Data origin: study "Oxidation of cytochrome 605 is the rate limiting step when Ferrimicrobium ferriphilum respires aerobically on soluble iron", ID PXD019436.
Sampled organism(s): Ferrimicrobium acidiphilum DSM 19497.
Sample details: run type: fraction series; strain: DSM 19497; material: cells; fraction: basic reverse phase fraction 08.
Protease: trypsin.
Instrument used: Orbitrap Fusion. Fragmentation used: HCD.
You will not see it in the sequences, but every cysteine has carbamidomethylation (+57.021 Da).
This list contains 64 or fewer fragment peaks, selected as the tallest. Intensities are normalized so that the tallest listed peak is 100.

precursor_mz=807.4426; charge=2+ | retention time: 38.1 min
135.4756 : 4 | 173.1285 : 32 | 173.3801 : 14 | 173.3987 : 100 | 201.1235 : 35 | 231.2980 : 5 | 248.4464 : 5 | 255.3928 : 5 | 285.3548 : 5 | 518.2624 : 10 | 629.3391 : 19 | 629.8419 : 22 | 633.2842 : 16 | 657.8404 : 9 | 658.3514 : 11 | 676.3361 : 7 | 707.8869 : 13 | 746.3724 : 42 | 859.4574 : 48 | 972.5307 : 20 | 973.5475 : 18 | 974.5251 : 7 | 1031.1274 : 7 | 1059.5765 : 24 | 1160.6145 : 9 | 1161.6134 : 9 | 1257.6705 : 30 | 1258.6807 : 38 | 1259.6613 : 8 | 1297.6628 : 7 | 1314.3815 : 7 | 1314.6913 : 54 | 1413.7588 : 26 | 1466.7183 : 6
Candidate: TVVGPTSLILDDVER
Conf.: 99%
Alternatives: none
Mods: none; Formula: C70H120N18O25; Monoisotopic mass: 1612.8672 Da; Backbone bonds with an ion: 10 of 14; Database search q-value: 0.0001; Protein: Putative FAD-linked oxidoreductase (FEAC_22310, A0A0D8FUV2); Order not fixed by the main ion series: T1-V2, D12-R15
Labelled peaks: a2 = 173.1285, b2 = 201.1235, y4 = 518.2624, y11^2 = 629.3391, y11^2 13C = 629.8419, y5 = 633.2842, y12^2 = 657.8404, y6 = 746.3724, y7 = 859.4574, y8 = 972.5307, y9 = 1059.5765, y10 = 1160.6145, y10 13C = 1161.6134, y11 = 1257.6705, y11 13C = 1258.6807, y12-NH3 = 1297.6628, y12 = 1314.6913, y13 = 1413.7588